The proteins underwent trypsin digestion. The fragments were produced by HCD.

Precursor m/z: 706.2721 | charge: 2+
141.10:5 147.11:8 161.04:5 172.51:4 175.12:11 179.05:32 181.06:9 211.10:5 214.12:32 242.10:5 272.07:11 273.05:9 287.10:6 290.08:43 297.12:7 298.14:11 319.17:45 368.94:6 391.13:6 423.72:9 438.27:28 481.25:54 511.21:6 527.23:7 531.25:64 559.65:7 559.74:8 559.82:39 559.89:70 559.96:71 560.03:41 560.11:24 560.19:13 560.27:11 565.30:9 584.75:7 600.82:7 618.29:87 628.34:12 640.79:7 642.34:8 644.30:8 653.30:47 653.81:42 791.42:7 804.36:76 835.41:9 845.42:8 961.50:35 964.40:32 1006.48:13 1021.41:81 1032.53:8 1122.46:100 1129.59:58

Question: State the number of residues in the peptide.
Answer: Peptide length = 12 residues.

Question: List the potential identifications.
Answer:
* C(cam)Q(deam)TGC(cam)WSPDGSR, 0.99

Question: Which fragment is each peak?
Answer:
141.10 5 none
147.11 8 none
161.04 5 none
172.51 4 none
175.12 11 y1
179.05 32 none
181.06 9 none
211.10 5 none
214.12 32 none
242.10 5 none
272.07 11 b2-H2O
273.05 9 b2-NH3
287.10 6 none
290.08 43 b2
297.12 7 none
298.14 11 none
319.17 45 y3
368.94 6 none
391.13 6 b3
423.72 9 none
438.27 28 none
481.25 54 none
511.21 6 y9²⁺
527.23 7 none
531.25 64 y5
559.65 7 none
559.74 8 none
559.82 39 none
559.89 70 none
559.96 71 none
560.03 41 none
560.11 24 none
560.19 13 none
560.27 11 none
565.30 9 none
584.75 7 none
600.82 7 none
618.29 87 y6
628.34 12 none
640.79 7 none
642.34 8 none
644.30 8 none
653.30 47 none
653.81 42 none
791.42 7 none
804.36 76 y7
835.41 9 none
845.42 8 none
961.50 35 none
964.40 32 y8
1006.48 13 none
1021.41 81 y9
1032.53 8 none
1122.46 100 y10
1129.59 58 none